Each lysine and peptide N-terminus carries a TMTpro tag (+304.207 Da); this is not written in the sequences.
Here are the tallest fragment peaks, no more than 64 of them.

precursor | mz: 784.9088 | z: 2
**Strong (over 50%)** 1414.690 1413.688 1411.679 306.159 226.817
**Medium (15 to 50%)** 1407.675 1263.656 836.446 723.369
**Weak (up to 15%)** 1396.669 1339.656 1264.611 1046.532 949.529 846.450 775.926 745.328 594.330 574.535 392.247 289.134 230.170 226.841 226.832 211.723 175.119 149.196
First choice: SMAEIIQADMR, 0.99
PTMs: only the fixed ones
Elemental formula: C59[13C]7H114N16[15N]2O21S2
Mass error: +0.5 ppm
Intensity explained: 37%
Stretches of unproven order: Q7-D9
Fragment ions: y(1) 175.12, y(2)-NH3 289.13, y(2) 306.16, b(1) 392.25, b(3) 594.33, b(4) 723.37, b(5) 836.45, y(7) 846.45, b(6) 949.53, y(9) 1046.53, b(9) 1263.66

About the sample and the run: Digestion enzyme: trypsin. Instrument for these spectra: Orbitrap Fusion Lumos.